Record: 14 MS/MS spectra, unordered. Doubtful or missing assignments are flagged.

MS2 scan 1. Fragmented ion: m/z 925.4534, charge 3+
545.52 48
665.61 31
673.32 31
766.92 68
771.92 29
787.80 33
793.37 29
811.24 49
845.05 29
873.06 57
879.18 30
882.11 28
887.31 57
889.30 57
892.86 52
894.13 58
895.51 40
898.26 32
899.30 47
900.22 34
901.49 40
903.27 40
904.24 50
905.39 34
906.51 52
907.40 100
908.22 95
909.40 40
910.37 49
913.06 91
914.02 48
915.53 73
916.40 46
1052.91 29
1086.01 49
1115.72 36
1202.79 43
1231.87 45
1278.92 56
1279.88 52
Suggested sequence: LVVADDESSTDVLVQGDDEQIEQLR selected as M+1, 0.80
Peak assignments:
915.53  y7
545.52  y4
916.40  y7 13C
1231.87  y22²⁺ or b12
1202.79  y10
673.32  b13²⁺
879.18  y15²⁺
771.92  y13²⁺

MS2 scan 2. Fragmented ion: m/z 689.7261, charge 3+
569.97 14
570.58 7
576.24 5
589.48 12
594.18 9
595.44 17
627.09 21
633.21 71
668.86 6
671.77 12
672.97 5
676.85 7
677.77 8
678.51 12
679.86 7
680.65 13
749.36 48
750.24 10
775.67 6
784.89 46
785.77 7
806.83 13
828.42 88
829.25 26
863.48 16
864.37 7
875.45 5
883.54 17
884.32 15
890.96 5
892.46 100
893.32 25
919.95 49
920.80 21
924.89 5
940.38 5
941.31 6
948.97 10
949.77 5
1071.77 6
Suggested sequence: GLIQSAPVIVYGGVGHFPVR selected as M+1, 0.45
Peak assignments:
892.46  y17²⁺
828.42  y16²⁺
749.36  y14²⁺ or b8-NH3
784.89  y15²⁺
948.97  y18²⁺
594.18  y11²⁺
677.77  b14²⁺
668.86  b14-H2O²⁺

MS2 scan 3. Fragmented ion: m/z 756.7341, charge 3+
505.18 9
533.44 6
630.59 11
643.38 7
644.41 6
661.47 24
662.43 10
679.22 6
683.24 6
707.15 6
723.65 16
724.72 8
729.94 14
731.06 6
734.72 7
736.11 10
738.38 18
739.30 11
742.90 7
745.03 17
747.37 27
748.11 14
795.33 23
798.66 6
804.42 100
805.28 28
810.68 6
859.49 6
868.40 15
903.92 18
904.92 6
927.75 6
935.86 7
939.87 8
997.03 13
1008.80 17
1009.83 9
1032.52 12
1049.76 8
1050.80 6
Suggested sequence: GFADAAQPPEKFPTSPAVAIPR selected as M+1, 0.75; alternatively GFADAAQ(deam)PPEKFPTSPAVAIPR, 0.15
Peak assignments (first sequence):
804.42  y15²⁺
661.47  b7
795.33  y15-H2O²⁺
903.92  y17²⁺
1008.80  y10
723.65  y7
868.40  y16²⁺
997.03  y19²⁺
1032.52  y20²⁺
630.59  b12²⁺
662.43  b7 13C
1009.83  y10 13C
505.18  y10²⁺
724.72  y7 13C
643.38  b7-H2O
679.22  b13²⁺
707.15  y13²⁺
810.68  y8
533.44  b6

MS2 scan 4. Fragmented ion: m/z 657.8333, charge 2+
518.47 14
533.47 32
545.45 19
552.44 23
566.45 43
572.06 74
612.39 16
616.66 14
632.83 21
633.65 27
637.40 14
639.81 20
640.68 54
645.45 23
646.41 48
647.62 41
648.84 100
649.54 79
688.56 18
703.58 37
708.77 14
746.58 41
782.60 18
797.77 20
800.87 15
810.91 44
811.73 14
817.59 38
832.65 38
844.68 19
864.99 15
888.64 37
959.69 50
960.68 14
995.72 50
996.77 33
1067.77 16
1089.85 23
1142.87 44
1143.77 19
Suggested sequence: TAFYEGIGLDTK, 0.90
Theoretical neutral mass: 1313.6503 Da | Precursor error: +1.3 ppm | Intensity explained: 41% | Cleavages seen: 7 of 11
Peak assignments:
648.84  precursor-H2O²⁺
572.06  y10²⁺
995.72  y9
646.41  y6
1142.87  y10
832.65  y8
703.58  y7
996.77  y9 13C
533.47  y5
1143.77  y10 13C
782.60  b7
612.39  b5
1067.77  b10

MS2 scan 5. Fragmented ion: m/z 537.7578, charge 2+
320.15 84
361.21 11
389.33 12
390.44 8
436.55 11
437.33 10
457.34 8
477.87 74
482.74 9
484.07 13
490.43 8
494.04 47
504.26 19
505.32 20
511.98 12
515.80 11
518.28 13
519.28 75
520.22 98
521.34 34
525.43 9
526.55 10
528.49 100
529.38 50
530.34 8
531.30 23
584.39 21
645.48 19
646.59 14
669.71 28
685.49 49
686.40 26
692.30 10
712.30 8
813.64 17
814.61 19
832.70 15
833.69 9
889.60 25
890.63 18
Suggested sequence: SPGFTFFDR selected as M+1, 0.99
Theoretical neutral mass: 1072.4978 Da | Intensity explained: 31% | Cleavages seen: 5 of 8 | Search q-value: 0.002
Peak assignments:
528.49  precursor-H2O²⁺
685.49  y5
494.04  y8²⁺
686.40  y5 13C
889.60  y7
584.39  y4
890.63  y7 13C
832.70  y6
389.33  b4
833.69  y6 13C
490.43  b5

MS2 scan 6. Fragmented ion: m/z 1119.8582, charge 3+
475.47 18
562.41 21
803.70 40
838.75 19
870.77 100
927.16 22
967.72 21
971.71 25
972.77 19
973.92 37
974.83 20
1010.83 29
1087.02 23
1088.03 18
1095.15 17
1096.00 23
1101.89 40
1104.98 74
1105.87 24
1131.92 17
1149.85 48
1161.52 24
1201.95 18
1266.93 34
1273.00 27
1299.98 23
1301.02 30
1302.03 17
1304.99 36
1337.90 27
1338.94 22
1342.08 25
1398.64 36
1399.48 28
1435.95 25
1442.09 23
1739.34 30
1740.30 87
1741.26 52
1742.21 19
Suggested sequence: GMVDTLYQGAIGMGTQN(deam)AIMSSYEYISTAQR, 0.75; alternatively GMVDTLYQGAIGMGTQ(deam)NAIMSSYEYISTAQR, 0.15
Peak assignments (first sequence):
1104.98  y20²⁺
1149.85  b11
803.70  b16-H2O²⁺
973.92  y17-H2O²⁺
1398.64  b26²⁺
1304.99  y11
1337.90  b13
1435.95  y12
1338.94  b13 13C
562.41  y5
967.72  y8
838.75  y7
475.47  y4
1131.92  b11-H2O

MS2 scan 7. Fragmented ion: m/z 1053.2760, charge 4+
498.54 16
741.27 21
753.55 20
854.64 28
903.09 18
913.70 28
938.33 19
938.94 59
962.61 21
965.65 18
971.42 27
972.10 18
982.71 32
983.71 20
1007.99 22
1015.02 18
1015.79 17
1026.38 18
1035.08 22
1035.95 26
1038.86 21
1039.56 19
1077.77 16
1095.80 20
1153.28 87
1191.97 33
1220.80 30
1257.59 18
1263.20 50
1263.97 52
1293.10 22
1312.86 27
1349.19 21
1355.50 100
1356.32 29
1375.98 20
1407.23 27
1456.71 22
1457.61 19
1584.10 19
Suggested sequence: SDIPGHVYDVVN(deam)ALPINAHPMTQLTAGVMALQTDSEFQK selected as M+1, 0.30; alternatively SDIPGHVYDVVNALPINAHPMTQLTAGVMALQTDSEFQK selected as M+2, 0.30; alternatively SDIPGHVYDVVNALPIN(deam)AHPMTQLTAGVMALQTDSEFQK selected as M+1, 0.20
Peak assignments (first sequence):
1153.28  b33³⁺
938.94  b27³⁺
982.71  y8
854.64  y7
1407.23  b27²⁺
1293.10  b24²⁺
1456.71  y27²⁺ or b28²⁺
1007.99  b19²⁺
1095.80  y9
753.55  y6
983.71  y8 13C
1077.77  y9-H2O

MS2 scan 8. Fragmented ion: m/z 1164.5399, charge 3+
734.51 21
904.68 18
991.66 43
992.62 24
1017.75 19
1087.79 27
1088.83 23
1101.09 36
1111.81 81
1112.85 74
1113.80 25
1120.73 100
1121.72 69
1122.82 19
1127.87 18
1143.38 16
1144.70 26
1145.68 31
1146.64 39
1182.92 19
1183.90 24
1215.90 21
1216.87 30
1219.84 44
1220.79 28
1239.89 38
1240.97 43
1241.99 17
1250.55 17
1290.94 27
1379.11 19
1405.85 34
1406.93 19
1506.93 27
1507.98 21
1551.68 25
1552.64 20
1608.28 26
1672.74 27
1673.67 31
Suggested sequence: KEAALVEYFMDESLDELTDAVEEQSEELEK selected as M+2, 0.85; alternatively KEAALVEYFMDESLDELTDAVEEQ(deam)SEELEK selected as M+1, 0.05
Theoretical neutral mass: 3488.5916 Da | Intensity explained: 44% | Cleavages seen: 10 of 29 | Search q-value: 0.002
Peak assignments (first sequence):
1120.73  y9
1121.72  y9 13C
1219.84  y10
991.66  y8
1405.85  y12
1220.79  y10 13C
1290.94  y11
1672.74  b29²⁺ or y29-H2O²⁺
1506.93  y13
1551.68  b27²⁺
1507.98  y13 13C
734.51  y6
1379.11  b24²⁺
1182.92  b10
1406.93  y12 13C
904.68  b8
1250.55  b22²⁺

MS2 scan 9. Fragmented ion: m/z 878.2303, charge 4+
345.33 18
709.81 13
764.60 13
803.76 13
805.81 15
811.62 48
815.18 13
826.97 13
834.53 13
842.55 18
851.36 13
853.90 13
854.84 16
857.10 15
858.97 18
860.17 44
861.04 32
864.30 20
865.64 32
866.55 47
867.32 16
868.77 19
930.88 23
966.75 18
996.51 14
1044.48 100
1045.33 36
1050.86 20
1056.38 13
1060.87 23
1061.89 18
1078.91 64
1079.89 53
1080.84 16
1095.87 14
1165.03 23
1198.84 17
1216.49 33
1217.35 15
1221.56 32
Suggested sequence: VGLVAPIDVTIPPGSTGLDPSQTSFFQVLNIPTK selected as M+1, 0.50
Peak assignments:
1078.91  b11
1079.89  b11 13C
1216.49  y23²⁺
1060.87  b11-H2O
345.33  y3
1061.89  b11-H2O 13C
805.81  y14²⁺
996.51  y18²⁺

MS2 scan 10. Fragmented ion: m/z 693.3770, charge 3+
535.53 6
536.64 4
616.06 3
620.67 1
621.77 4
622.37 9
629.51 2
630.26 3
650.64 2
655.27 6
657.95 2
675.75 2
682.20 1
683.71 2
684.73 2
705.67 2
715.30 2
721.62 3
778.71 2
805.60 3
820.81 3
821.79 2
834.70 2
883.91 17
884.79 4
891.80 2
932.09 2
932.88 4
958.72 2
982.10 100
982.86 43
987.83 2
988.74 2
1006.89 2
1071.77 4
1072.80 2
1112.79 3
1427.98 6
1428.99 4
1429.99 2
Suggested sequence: TIHEYANEIWGIKPLPVP selected as M+1, 0.90; alternatively TIHEYAN(deam)EIWGIKPLPVP, 0.05
Theoretical neutral mass: 2076.1044 Da | Intensity explained: 17% | Cleavages seen: 6 of 17 | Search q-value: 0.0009
Peak assignments (first sequence):
883.91  b15²⁺
1427.98  b12
1428.99  b12 13C
1071.77  b9
820.81  y8
1006.89  y9
988.74  y17²⁺
629.51  b10²⁺
778.71  b13²⁺
1072.80  b9 13C
821.79  y8 13C

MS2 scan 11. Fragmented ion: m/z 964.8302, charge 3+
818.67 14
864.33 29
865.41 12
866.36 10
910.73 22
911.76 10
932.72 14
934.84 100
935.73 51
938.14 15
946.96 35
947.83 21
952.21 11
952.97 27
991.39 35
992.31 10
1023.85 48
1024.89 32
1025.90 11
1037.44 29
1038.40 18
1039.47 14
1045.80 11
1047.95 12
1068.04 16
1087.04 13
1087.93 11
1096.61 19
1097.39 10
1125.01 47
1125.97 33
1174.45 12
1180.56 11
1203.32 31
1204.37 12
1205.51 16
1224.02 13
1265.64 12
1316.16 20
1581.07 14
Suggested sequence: FLPTGPLALLPM(ox)N(deam)DDFSNIVWSTTPK selected as M+1, 0.40; alternatively FLPTGPLALLPM(ox)NDDFSN(deam)IVWSTTPK selected as M+1, 0.15
Peak assignments (first sequence):
934.84  y16²⁺
1023.85  b10
991.39  y17²⁺
1024.89  b10 13C
910.73  b9
818.67  y7
1224.02  b22²⁺
1045.80  y9
911.76  b9 13C

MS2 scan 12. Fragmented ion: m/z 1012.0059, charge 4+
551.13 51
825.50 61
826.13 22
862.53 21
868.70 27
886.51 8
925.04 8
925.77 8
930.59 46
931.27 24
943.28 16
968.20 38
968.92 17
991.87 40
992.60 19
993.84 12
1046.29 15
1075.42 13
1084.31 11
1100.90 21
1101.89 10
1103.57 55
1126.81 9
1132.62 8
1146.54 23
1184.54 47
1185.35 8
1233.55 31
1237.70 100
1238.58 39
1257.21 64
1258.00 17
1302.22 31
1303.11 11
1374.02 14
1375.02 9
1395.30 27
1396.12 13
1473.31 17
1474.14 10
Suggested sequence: IYAFNEGNYALWEPNLQSYIN(deam)SLKDPGPAGKPYSAR, 0.35
Peak assignments:
1237.70  y23²⁺
1257.21  y34³⁺
825.50  y23³⁺
1103.57  y30³⁺
551.13  y11²⁺
1184.54  y32³⁺
930.59  y25³⁺
991.87  y27³⁺
968.20  y18²⁺
1233.55  y33³⁺
1302.22  y24²⁺
868.70  y24³⁺
1395.30  y25²⁺
1146.54  y31³⁺
1473.31  b25²⁺
1046.29  y28³⁺
1075.42  y20²⁺
1084.31  y29³⁺
886.51  y17²⁺

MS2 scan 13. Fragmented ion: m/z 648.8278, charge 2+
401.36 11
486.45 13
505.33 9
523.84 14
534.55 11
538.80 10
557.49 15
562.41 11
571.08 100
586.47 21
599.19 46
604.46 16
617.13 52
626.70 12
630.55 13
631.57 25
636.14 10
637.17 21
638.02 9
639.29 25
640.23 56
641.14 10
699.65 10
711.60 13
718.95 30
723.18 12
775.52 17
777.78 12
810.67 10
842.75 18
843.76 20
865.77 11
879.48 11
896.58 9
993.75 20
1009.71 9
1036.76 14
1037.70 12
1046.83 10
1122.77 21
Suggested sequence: GVMM(diox)M(ox)LNALIR, 0.60; alternatively GVM(ox)M(diox)MLNALIR, 0.25
Peak assignments (first sequence):
571.08  y9²⁺
640.23  precursor-H2O²⁺
1122.77  b10
586.47  y5
711.60  b6
401.36  y3
879.48  b8-NH3
699.65  y6
1009.71  y8 or b9
896.58  b8

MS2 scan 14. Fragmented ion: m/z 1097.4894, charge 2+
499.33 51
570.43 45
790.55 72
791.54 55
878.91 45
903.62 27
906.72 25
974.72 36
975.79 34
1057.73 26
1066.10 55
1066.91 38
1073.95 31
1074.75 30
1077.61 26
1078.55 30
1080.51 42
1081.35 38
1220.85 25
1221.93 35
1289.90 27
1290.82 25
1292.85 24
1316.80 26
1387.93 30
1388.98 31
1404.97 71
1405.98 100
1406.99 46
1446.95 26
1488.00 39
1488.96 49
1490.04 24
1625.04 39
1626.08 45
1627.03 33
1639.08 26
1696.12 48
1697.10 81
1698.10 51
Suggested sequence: VDASGYNPTWEAIGYAGPDPN, 0.80
Peak assignments:
790.55  y8
1404.97  b13
499.33  y5
1696.12  b16
1626.08  b15 13C
570.43  y6
1625.04  b15
1488.00  y14
974.72  y10
1388.98  b13-NH3 13C
1387.93  b13-NH3
903.62  y9
1289.90  y12
1220.85  b11
1290.82  y12 13C

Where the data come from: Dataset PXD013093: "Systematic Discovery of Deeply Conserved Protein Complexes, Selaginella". Species of origin: Selaginella moellendorffii. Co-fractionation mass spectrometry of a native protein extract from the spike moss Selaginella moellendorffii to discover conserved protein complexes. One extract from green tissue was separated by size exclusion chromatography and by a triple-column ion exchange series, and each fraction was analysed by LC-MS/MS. Digestion enzyme: trypsin. Acquired on Orbitrap Fusion Lumos. Expect fragment mass errors of up to 0.5 m/z.